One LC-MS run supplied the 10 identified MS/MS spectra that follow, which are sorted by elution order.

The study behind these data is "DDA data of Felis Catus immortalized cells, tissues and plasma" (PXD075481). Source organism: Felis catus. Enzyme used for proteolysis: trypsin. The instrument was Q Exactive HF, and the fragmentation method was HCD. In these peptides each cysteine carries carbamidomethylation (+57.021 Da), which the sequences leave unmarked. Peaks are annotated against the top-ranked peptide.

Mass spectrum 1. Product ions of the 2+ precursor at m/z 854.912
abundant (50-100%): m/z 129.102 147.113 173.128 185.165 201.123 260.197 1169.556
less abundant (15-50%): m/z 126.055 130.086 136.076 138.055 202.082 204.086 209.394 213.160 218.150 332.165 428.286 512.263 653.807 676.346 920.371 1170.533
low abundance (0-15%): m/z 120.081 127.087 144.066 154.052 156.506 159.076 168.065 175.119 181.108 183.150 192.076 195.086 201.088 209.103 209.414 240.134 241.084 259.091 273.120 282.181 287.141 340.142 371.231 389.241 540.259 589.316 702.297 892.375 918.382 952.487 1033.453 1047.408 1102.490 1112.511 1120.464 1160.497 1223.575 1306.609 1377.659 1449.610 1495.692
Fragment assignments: 147.113 [y1], 260.197 [y2], 389.241 [y3], 589.316 [y5], 676.346 [y6], 952.487 [y8], 1112.511 [y9], 1169.556 [y10], 1306.609 [y11], 653.807 [y11++], 1377.659 [y12], 201.123 [b2], 332.165 [b3], 540.259 [b5], 920.371 [b8], 1033.453 [b9], 1449.610 [b13], 129.102 [y1-H2O], 130.086 [y1-NH3], 371.231 [y3-H2O], 1102.490 [b10-H2O], 173.128 [a2], 512.263 [a5], 892.375 [a8], 159.076 [SA internal], 181.108 [AH-CO internal], 195.086 [HG internal], 201.088 [AE internal], 209.103 [AH internal], 259.091 [EE internal], 340.142 [MAH internal], 136.076 [Imm-Y]
Putative peptide: TVMAHGCYLSAEELK
Assignment confidence: 99%
Calculated mass: 1707.7960 Da
Species: Felis catus

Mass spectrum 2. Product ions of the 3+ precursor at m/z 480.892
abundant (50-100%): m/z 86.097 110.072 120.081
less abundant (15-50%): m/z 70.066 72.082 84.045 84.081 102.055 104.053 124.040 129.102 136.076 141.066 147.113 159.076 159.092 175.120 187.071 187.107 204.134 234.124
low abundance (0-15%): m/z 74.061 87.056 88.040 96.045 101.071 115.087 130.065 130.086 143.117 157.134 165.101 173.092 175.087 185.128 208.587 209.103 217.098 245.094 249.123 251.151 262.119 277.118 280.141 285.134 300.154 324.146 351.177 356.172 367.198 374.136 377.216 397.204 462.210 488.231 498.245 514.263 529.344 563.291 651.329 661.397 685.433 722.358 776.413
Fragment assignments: 147.113 [y1], 74.061 [y1++], 204.134 [y2], 367.198 [y3], 514.263 [y4], 651.329 [y5], 722.358 [y6], 397.204 [y7++], 187.071 [b2], 129.102 [y1-H2O], 130.086 [y1-NH3], 187.107 [y2-NH3], 249.123 [y4-NH3++], 159.076 [a2], 280.141 [AAH internal], 351.177 [AAAH internal], 356.172 [AHF internal], 84.045 [Imm-E-H2O], 84.081 [Imm-K-NH3], 87.056 [Imm-N], 102.055 [Imm-E], 110.072 [Imm-H], 120.081 [Imm-F], 136.076 [Imm-Y]
Putative peptide: GENFEAAAHFYGK
Assignment confidence: 99%
Calculated mass: 1439.6470 Da
Species: Felis catus

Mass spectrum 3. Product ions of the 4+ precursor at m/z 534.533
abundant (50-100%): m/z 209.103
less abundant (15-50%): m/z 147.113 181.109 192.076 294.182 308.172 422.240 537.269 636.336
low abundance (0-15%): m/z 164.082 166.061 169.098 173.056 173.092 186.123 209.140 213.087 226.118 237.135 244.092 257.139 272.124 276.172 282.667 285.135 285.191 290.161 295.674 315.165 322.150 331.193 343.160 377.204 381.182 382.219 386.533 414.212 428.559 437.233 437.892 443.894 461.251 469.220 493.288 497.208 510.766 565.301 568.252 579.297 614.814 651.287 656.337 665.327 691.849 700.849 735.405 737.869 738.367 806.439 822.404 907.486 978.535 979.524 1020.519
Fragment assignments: 147.113 [y1], 294.182 [y2], 422.240 [y4], 537.269 [y5], 636.336 [y6], 735.405 [y7], 806.439 [y8], 907.486 [y9], 978.535 [y10], 737.869 [y14++], 209.103 [b2], 308.172 [b3], 493.288 [b5], 295.674 [b6++], 331.193 [b7++], 437.233 [b9++], 1020.519 [b10], 510.766 [b10++], 579.297 [b11++], 386.533 [b11+++], 614.814 [b12++], 443.894 [b13+++], 700.849 [b14++], 276.172 [y2-H2O], 290.161 [b3-H2O], 656.337 [b13-H2O++], 691.849 [b14-H2O++], 181.109 [a2], 169.098 [PA internal], 173.056 [DG internal], 173.092 [AT internal], 186.123 [GK internal], 209.140 [HV-CO internal], 213.087 [PD internal], 237.135 [HV internal], 244.092 [DGA internal], 257.139 [FH-CO internal], 272.124 [VDG internal], 285.135 [FH internal], 285.191 [VGK internal], 343.160 [VDGA internal], 568.252 [PDFHA internal], 738.367 [y14++ isotope]
Putative peptide: AHVGKPAPDFHATAVVDGAFK
Assignment confidence: 99%
Calculated mass: 2134.0960 Da
Species: Felis catus

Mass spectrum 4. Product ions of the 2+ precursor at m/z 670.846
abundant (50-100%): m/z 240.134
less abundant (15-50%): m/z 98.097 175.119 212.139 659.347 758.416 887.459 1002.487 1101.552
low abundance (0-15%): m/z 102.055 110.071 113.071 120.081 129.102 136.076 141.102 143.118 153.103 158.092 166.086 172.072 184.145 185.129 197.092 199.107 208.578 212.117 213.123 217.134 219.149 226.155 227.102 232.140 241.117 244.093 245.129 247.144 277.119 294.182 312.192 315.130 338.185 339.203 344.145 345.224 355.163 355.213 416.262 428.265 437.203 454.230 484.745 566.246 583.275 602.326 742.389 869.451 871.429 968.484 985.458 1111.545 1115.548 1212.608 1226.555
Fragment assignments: 175.119 [y1], 742.389 [y5], 871.429 [y6], 968.484 [y7], 484.745 [y7++], 1115.548 [y8], 1212.608 [y9], 226.155 [b2], 158.092 [y1-NH3], 355.213 [b3-H2O], 345.224 [a3], 102.055 [Imm-E], 120.081 [Imm-F], 136.076 [Imm-Y]
Putative peptide: KPFPEYLYQR
Assignment confidence: 90%
Calculated mass: 1339.6925 Da
Species: Felis catus

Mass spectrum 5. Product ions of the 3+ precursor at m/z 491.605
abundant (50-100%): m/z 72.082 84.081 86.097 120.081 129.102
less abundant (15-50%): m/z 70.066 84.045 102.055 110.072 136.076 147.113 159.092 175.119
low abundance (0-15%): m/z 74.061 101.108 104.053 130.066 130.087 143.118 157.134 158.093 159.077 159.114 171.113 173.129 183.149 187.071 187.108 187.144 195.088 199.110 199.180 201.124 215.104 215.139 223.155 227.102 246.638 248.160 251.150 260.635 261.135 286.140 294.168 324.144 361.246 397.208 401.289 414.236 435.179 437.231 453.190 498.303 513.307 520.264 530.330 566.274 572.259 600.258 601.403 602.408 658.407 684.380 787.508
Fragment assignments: 147.113 [y1], 74.061 [y1++], 248.160 [y2], 361.246 [y3], 498.303 [y4], 684.380 [y5], 414.236 [b4], 513.307 [b5], 129.102 [y1-H2O], 130.087 [y1-NH3], 397.208 [b4-NH3], 199.110 [b4-NH3++], 101.108 [a1], 143.118 [AV-CO internal], 159.077 [DA-CO internal], 171.113 [AV internal], 187.071 [DA internal], 187.108 [VD-CO internal], 187.144 [IT-CO internal], 215.104 [VD internal], 215.139 [IT internal], 223.155 [HI-CO internal], 251.150 [HI internal], 286.140 [VDA internal], 324.144 [WH internal], 435.179 [EWH-H2O internal], 437.231 [WHI internal], 453.190 [EWH internal], 566.274 [EWHI internal], 600.258 [FEWH internal], 72.082 [Imm-V], 84.045 [Imm-E-H2O], 84.081 [Imm-K-NH3], 86.097 [Imm-L/I], 102.055 [Imm-E], 110.072 [Imm-H], 120.081 [Imm-F], 159.092 [Imm-W]
Putative peptide: KVDAVFEWHITK
Assignment confidence: 99%
Calculated mass: 1471.7823 Da
Species: Felis catus
Looks chimeric with: RHPEYSVSLLLR, charge 3, m/z 490.61; its peaks: 175.119 [y1], 294.168 [b2], 401.289 [y3], 520.264 [b4], 601.403 [y5], 787.508 [y7]

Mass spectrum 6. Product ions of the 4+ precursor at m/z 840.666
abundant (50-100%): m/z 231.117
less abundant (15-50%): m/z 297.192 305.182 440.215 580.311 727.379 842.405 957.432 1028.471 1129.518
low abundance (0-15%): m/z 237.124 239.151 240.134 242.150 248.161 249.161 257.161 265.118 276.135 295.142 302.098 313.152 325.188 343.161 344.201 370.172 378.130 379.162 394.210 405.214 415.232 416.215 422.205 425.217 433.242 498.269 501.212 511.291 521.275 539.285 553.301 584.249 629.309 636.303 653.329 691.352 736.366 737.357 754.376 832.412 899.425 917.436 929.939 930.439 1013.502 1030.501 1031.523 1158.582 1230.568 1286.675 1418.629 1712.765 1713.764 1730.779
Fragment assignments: 248.161 [y2], 305.182 [y3], 433.242 [y4], 580.311 [y5], 727.379 [y6], 842.405 [y7], 957.432 [y8], 1028.471 [y9], 1129.518 [y10], 1230.568 [y11], 1418.629 [y13], 1730.779 [y16], 929.939 [y17++], 231.117 [b2], 344.201 [b3], 415.232 [y4-H2O], 416.215 [y4-NH3], 1712.765 [y16-H2O], 237.124 [TY-CO internal], 242.150 [LQ internal], 257.161 [QK internal], 265.118 [TY internal], 276.135 [FQ internal], 295.142 [PSQ-H2O internal], 302.098 [ADD internal], 313.152 [PSQ internal], 325.188 [IPGG internal], 343.161 [GGID internal], 370.172 [PSQG internal], 378.130 [DDF internal], 379.162 [NTY internal], 405.214 [YLQ internal], 440.215 [PGGID internal], 501.212 [PSQGM internal], 539.285 [PGGIDV internal], 930.439 [y17++ isotope], 1713.764 [y16-H2O isotope]
Putative peptide: MVIPGGIDVNTYLQKPSQGMTTADDFFQGTK
Assignment confidence: 99%
Calculated mass: 3358.6214 Da
Species: Felis catus

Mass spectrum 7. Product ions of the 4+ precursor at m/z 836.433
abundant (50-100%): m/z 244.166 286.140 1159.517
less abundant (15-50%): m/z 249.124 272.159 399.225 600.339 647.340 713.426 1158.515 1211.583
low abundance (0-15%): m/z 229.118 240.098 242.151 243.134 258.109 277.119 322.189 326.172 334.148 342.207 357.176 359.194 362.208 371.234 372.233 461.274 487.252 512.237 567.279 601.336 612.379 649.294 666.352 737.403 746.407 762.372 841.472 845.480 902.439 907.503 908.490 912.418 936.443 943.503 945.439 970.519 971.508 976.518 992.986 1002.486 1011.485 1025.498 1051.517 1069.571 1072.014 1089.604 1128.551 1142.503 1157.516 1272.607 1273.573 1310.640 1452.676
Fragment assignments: 244.166 [y2], 359.194 [y3], 487.252 [y4], 600.339 [y5], 713.426 [y6], 841.472 [y7], 970.519 [y8], 1069.571 [y9], 272.159 [b3], 902.439 [b9-H2O], 1072.014 [b21-H2O++], 1128.551 [b22-H2O++], 286.140 [VAD internal], 326.172 [PEV internal], 357.176 [VEQ internal], 512.237 [PEVAD internal], 649.294 [PEVADH internal]
Putative peptide: GLTPEVADHIGDYVQQHGGVSLVEQLLQDPK
Assignment confidence: 90%
Calculated mass: 3341.6892 Da
Species: Felis catus

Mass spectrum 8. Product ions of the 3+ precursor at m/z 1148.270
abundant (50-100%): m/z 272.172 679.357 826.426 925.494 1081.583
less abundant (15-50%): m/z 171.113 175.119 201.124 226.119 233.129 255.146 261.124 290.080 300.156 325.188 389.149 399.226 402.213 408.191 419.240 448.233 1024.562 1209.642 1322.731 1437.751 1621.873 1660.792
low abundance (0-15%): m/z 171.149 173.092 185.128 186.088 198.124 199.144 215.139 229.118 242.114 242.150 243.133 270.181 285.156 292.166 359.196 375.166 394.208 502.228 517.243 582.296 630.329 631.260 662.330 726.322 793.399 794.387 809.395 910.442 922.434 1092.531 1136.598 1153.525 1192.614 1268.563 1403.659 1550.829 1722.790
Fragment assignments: 175.119 [y1], 272.172 [y2], 419.240 [y3], 679.357 [y5], 826.426 [y6], 925.494 [y7], 1024.562 [y8], 1081.583 [y9], 1209.642 [y10], 1322.731 [y11], 1437.751 [y12], 1550.829 [y13], 1621.873 [y14], 292.166 [b2], 793.399 [b6], 922.434 [b7], 1092.531 [b9], 726.322 [b12++], 1722.790 [b15], 255.146 [y2-NH3], 402.213 [y3-NH3], 662.330 [y5-NH3], 809.395 [y6-NH3], 1192.614 [y10-NH3], 171.113 [GL internal], 171.149 [VV-CO internal], 173.092 [TA internal], 185.128 [AL internal], 186.088 [QG internal], 199.144 [VV internal], 201.124 [EV-CO internal], 215.139 [IE-CO internal], 229.118 [EV internal], 233.129 [PY-CO internal], 242.150 [LQ internal], 243.133 [IE internal], 261.124 [PY internal], 270.181 [AVV internal], 285.156 [QGV internal], 290.080 [CE internal], 300.156 [IEG internal], 389.149 [CEV internal], 399.226 [VIEG internal], 408.191 [FPY internal], 517.243 [KCEV internal]
Putative peptide: YKCEVIEGLEDDTAVVALDLQGVVFPYFPR
Assignment confidence: 90%
Calculated mass: 3441.7166 Da
Species: Felis catus

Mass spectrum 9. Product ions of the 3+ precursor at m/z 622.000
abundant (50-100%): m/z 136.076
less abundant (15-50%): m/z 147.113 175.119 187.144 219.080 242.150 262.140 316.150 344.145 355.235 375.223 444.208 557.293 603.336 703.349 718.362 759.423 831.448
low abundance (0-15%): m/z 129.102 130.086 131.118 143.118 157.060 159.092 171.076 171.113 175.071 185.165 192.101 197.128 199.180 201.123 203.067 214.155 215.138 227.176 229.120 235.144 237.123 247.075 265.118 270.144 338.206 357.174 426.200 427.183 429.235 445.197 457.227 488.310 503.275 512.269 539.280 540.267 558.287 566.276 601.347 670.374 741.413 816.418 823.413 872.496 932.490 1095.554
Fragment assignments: 147.113 [y1], 262.140 [y2], 375.223 [y3], 488.310 [y4], 603.336 [y5], 718.362 [y6], 831.448 [y7], 1095.554 [y9], 203.067 [b2], 316.150 [b3], 444.208 [b4], 557.293 [b5], 670.374 [b6], 129.102 [y1-H2O], 130.086 [y1-NH3], 426.200 [b4-H2O], 427.183 [b4-NH3], 539.280 [b5-H2O], 540.267 [b5-NH3], 175.071 [a2], 187.144 [TI-CO internal], 197.128 [TI-H2O internal], 199.180 [LL-CO internal], 201.123 [DI-CO internal], 214.155 [IQ-CO internal], 215.138 [TI internal], 227.176 [LL internal], 229.120 [DI internal], 237.123 [YT-CO internal], 242.150 [IQ internal], 265.118 [YT internal], 344.145 [IDD internal], 355.235 [IQL internal], 357.174 [DIQ internal], 457.227 [IDDL internal], 136.076 [Imm-Y]
Putative peptide: SDIQLLVYTIDDLIDK
Assignment confidence: 99%
Calculated mass: 1862.9877 Da
Species: Felis catus

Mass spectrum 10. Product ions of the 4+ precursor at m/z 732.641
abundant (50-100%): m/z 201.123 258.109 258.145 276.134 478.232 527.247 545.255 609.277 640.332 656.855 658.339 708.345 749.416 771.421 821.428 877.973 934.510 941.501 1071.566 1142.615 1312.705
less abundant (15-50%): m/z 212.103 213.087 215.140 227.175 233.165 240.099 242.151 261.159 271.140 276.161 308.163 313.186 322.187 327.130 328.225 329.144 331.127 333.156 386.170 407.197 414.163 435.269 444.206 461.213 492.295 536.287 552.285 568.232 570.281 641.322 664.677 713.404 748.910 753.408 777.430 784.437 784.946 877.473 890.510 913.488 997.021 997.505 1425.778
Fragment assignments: 407.197 [y3], 478.232 [y4], 609.277 [y5], 708.345 [y6], 821.428 [y7], 934.510 [y8], 1071.566 [y9], 536.287 [y9++], 1142.615 [y10], 1312.705 [y12], 656.855 [y12++], 1425.778 [y13], 713.404 [y13++], 748.910 [y14++], 784.437 [y15++], 877.473 [y17++], 941.501 [y19++], 201.123 [b2], 444.206 [b4], 545.255 [b5], 658.339 [b6], 771.421 [b7], 997.505 [b20++], 258.145 [y2-H2O], 461.213 [y4-NH3], 997.021 [y20-NH3++], 527.247 [b5-H2O], 640.332 [b6-H2O], 641.322 [b6-NH3], 753.408 [b7-H2O], 215.140 [TI internal], 227.175 [IL internal], 233.165 [LF-CO internal], 240.099 [AGE-H2O internal], 242.151 [ALG internal], 258.109 [AGE internal], 261.159 [LF internal], 276.134 [FQ internal], 313.186 [AALG internal], 322.187 [IAH internal], 328.225 [TIL internal], 329.144 [AGEA internal], 333.156 [FQG internal], 435.269 [IAHL internal], 877.973 [y17++ isotope]
Putative peptide: LSDQTILFQGAGEAALGIAHLIVMAMEK
Assignment confidence: 99%
Calculated mass: 2926.5296 Da
Species: Felis catus